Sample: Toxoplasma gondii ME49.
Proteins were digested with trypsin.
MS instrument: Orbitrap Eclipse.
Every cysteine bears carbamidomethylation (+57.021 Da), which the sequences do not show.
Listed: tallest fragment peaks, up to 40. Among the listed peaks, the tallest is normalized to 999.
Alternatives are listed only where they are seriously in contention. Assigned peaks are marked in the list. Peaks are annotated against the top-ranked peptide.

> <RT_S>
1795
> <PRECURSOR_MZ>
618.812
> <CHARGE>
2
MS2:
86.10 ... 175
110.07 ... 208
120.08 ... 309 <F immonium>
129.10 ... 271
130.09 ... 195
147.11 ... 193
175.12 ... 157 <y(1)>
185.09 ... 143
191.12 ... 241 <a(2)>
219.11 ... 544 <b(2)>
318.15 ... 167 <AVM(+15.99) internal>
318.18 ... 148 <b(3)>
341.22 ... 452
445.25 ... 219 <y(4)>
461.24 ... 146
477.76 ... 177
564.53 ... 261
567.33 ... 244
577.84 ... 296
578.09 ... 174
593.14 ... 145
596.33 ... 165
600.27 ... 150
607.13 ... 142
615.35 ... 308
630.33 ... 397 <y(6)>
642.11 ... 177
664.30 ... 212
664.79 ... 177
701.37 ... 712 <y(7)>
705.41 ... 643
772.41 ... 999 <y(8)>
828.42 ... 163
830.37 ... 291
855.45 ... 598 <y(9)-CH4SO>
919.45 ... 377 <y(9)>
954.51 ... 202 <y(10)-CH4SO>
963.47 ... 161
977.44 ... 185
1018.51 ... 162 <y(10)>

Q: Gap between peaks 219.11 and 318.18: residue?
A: The two peaks differ by 99.07; this matches valine (V), residue mass 99.07.

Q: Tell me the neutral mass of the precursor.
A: That works out to 1235.609 Da: (m/z − 1.00728) × 2.

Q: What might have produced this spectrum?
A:
#1 FAVM(+15.99)AANAAQAR (very high, 99%)

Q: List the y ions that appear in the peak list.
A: y1, y4, y6, y7, y8, y9 and y10.

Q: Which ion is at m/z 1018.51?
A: The peak at m/z 1018.51 belongs to y(10), i.e. the last 10 residues (VMAANAAQAR), charge 1+.

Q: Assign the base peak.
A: The annotation at m/z 772.41 is y(8), which stands for the last 8 residues (AANAAQAR), charge 1+.